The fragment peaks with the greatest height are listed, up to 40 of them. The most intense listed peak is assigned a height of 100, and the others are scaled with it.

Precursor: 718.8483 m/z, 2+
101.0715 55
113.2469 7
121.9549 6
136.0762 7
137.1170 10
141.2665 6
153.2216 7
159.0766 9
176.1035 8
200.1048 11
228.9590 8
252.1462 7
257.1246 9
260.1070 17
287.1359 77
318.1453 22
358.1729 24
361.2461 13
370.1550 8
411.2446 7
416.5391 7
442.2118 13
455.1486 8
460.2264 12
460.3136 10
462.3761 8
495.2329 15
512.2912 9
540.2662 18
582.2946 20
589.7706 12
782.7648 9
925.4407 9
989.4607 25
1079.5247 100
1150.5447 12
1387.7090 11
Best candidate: TGQAPGYSYTAANK[Label:13C(6)15N(2)]
Confidence in the match: 0.90
Mods: a heavy SILAC label on K14; Chemical formula: C56[13C]6H93N15[15N]2O22; Precursor mass error: -0.2 ppm; Cleavages seen: 6 of 13; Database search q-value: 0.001; From protein: Cytochrome c (CYCS, P99999); Organism: Homo sapiens; Residues the ladder does not order: T1-G2, P5-G6, Y7-Y9, A11-K14
Annotation:
y4	411.2446
y5	512.2912
y8	925.4407
y10	1079.5247
y10(2+)	540.2662
b2	159.0766
b3	287.1359
b4	358.1729
y1-18	137.1170
y2-17	252.1462
QA internal	200.1048
GQA internal	257.1246
PGY internal	318.1453
immonium Q	101.0715
immonium Y	136.0762

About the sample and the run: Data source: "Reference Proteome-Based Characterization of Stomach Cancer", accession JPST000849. Sampled organism(s): Homo sapiens. The sample: strain: MKN-74; material: cells; health: stomach cancer; fraction: fraction 7. Cleaved with trypsin. Tandem mass spectra were obtained on Q Exactive by means of HCD fragmentation.